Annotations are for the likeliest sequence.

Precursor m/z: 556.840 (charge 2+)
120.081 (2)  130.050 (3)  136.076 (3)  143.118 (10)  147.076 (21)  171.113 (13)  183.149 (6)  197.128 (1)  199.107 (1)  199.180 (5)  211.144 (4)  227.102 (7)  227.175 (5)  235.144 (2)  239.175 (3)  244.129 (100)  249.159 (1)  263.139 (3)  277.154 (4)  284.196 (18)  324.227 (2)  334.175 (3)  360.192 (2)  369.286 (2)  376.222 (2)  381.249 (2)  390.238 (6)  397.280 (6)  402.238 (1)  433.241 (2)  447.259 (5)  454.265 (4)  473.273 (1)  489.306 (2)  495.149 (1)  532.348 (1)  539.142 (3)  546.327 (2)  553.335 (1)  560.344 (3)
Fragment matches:
- 147.076: y1 +Q
- 244.129: y2 +P
- 454.265: y4 +PI
- 553.335: y5 +V
- 171.113: b2 +AV
- 284.196: b3 +I
- 397.280: b4 +I
- 560.344: b5 +Y
- 130.050: y1-17
- 227.102: y2-17
- 143.118: a2
- 369.286: a4
- 532.348: a5
- 183.149: int PI-28
- 197.128: int VP
- 199.180: int II-28
- 211.144: int PI
- 227.175: int II
- 235.144: int YV-28
- 249.159: int IY-28
- 263.139: int YV
- 277.154: int IY
- 360.192: int YVP
- 376.222: int IYV
- 390.238: int IIY
- 473.273: int IYVP
- 489.306: int VIIY
- 136.076: imm Y
Top candidate: AVIIYVPIPQ, almost certain, 99%
PTMs: none
Chemical formula: C55H89N11O13
Share of listed intensity explained: 90%
Precursor neutral mass: 1111.665 Da
Cleavage: one end was not made by the enzyme
Order not shown by the fragments: A1-V2, P7-I8

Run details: Sample species: Drosophila melanogaster. Protease used: trypsin. Acquired on Q Exactive with HCD.